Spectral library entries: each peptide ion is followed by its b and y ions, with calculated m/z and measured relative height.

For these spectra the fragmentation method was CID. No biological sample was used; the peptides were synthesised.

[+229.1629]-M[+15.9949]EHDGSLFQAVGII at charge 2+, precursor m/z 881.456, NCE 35
508.239 20 b7++
581.774 30 b8++
643.307 20 b3
645.803 190 b9++
681.321 669 b10++
730.856 450 b11++
758.334 50 b4
759.366 999 b12++
815.908 470 b13++
1015.472 40 b7
1162.540 60 b8
1290.599 30 b9
1361.636 20 b10

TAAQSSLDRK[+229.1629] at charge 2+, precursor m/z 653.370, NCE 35
244.129 42 b3
372.188 85 b4
376.276 361 y1
424.264 149 y5++
459.220 85 b5
465.736 42 b9++
467.780 106 y6++
532.377 999 y2
546.252 64 b6
567.327 510 y8++
602.846 149 y9++
659.336 21 b7
760.488 42 y4
774.363 128 b8
847.520 106 y5
930.464 106 b9
934.552 149 y6
1133.648 85 y8
1204.685 21 y9

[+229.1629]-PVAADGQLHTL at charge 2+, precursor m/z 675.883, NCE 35
233.150 10 y2
370.208 140 y3
426.291 60 b2
427.722 10 y8++
483.293 30 y4
497.328 80 b3
559.811 799 b9++
568.366 90 b4
610.335 999 b10++
611.351 539 y5
668.373 240 y6
683.393 420 b5
740.414 30 b6
783.400 20 y7
854.437 30 y8
868.473 400 b7
925.474 40 y9
981.557 919 b8
1118.616 20 b9

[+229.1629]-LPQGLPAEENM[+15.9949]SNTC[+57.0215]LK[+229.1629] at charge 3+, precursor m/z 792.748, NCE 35
343.254 207 b1
375.723 69 y4++
376.276 620 y1
432.744 34 y5++
489.360 310 y2
549.778 34 y7++
568.366 69 b3
606.799 138 y8++
625.387 69 b4
649.390 344 y3
671.321 103 y9++
735.842 103 y10++
738.471 999 b5
750.438 241 y4
771.360 344 y11++
819.887 655 y12++
864.481 896 y5
904.940 69 y14++
906.561 103 b7
951.513 241 y6
968.969 172 y15++
1017.495 103 y16++
1035.604 138 b8
1098.548 34 y7
1164.646 138 b9
1212.591 34 y8
1278.689 69 b10
1425.724 69 b11

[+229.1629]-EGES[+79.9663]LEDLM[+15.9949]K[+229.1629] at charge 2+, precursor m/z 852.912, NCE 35
359.213 120 b1
376.276 340 y1
416.234 60 b2
523.311 160 y2
545.277 380 b3
636.395 999 y3
673.809 20 y9++
712.275 70 b4
751.422 390 y4
825.359 130 b5
880.465 160 y5
954.402 310 b6
993.549 430 y6
1069.429 839 b7
1160.547 180 y7
1182.513 130 b8
1329.548 130 b9
1346.611 120 y9

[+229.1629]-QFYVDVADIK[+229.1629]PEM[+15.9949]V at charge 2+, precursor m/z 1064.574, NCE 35
358.229 61 b1
491.217 61 y4
505.297 91 b2
668.361 182 b3
767.429 182 b4
819.469 999 b10++
848.475 151 y5
882.456 545 b5
932.516 272 b12++
961.559 303 y6
981.524 212 b6
1006.034 91 b13++
1052.561 61 b7
1076.586 30 y7
1147.623 91 y8
1167.588 575 b8
1246.691 182 y9
1280.672 212 b9
1361.718 91 y10
1460.787 30 y11
1623.850 30 y12
1637.930 121 b10

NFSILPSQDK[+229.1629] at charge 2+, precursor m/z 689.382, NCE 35
262.119 30 b2
349.151 20 b3
376.276 70 y1
402.227 70 y5++
458.769 50 y6++
462.235 50 b4
491.303 40 y2
515.311 20 y7++
558.827 140 y8++
575.319 200 b5
619.361 10 y3
632.361 10 y9++
672.372 40 b6
706.393 30 y4
803.446 999 y5
887.462 20 b8
916.530 270 y6
1002.489 30 b9
1029.614 30 y7
1116.646 30 y8

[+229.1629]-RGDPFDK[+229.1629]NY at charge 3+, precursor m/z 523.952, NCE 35
193.639 20 b1++
222.150 10 b2++
279.664 999 b3++
384.708 20 y4++
386.271 10 b1
401.724 20 b5++
458.242 10 y5++
459.238 150 b6++
506.769 30 y6++
558.320 20 b3
637.867 20 b7++
653.382 70 y3
768.409 30 y4
1012.530 240 y6

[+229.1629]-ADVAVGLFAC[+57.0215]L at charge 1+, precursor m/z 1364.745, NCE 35
416.234 250 b2
515.303 270 b3
586.340 569 b4
685.408 699 b5
742.430 649 b6
779.412 20 y7
850.449 20 y8
855.514 899 b7
949.518 20 y9
1002.582 999 b8
1073.619 869 b9
1233.650 569 b10

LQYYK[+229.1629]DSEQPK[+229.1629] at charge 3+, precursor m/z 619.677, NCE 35
237.168 30 y2++
242.150 100 b2
301.197 10 y3++
376.276 70 y1
405.213 70 b3
409.234 10 y5++
463.271 60 b5++
473.328 999 y2
520.784 90 b6++
564.300 80 b7++
568.277 30 b4
601.387 250 y3
628.822 130 b8++
645.377 130 y7++
692.851 819 b9++
726.909 150 y8++
730.430 90 y4
808.440 470 y9++
817.462 50 y5
925.534 10 b5
932.489 50 y6
1040.561 20 b6
1127.593 20 b7
1256.636 40 b8

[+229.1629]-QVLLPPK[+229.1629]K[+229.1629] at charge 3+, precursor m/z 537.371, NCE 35
358.229 170 b1
367.270 10 y2++
376.276 120 y1
415.797 70 y3++
457.297 170 b2
464.323 999 y4++
520.865 260 y5++
570.381 230 b3
577.407 160 y6++
617.918 70 b7++
626.941 320 y7++
683.465 380 b4
733.534 20 y2
830.586 60 y3
927.639 180 y4
1040.723 10 y5

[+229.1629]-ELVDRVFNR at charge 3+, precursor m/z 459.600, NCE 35
175.119 90 y1
218.619 10 y3++
268.153 10 y4++
289.162 50 y2
346.204 999 y5++
359.213 120 b1
403.717 20 y6++
421.750 280 b5++
436.230 200 y3
471.285 40 b6++
472.297 190 b2
509.793 230 y8++
535.299 250 y4
544.819 180 b7++
571.365 150 b3
601.840 569 b8++
686.392 509 b4